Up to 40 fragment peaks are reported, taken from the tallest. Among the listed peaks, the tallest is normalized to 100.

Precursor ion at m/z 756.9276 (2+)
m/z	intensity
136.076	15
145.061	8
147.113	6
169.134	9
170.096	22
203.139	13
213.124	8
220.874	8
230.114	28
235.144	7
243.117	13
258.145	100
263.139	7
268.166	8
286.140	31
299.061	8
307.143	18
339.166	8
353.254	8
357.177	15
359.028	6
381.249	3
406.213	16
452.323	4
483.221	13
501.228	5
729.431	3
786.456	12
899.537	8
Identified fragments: 147.113 = y1 | 307.143 = y2 | 406.213 = y3 | 729.431 = y6 | 786.456 = y7 | 899.537 = y8 | 286.140 = b2 | 357.177 = b3 | 501.228 = b5 | 339.166 = b3-H2O | 483.221 = b5-H2O | 145.061 = a1 | 258.145 = a2 | 268.166 = int(IGP) | 381.249 = int(LIGP)
What it could be:
1. [Carbamidomethyl]-DIASGLIGPLIVC[Carbamidomethyl]K: moderate, 70%
2. other: very weak, 30%

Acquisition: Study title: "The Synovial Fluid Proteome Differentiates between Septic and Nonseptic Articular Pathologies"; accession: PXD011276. The sample was obtained from Equus caballus. The sample: material: synovial fluid; health: osteochondrosis; extract: ProteoMiner low-abundance protein enrichment, on-bead tryptic digest. The proteins underwent trypsin digestion. The experiment used Q Exactive as its mass spectrometer.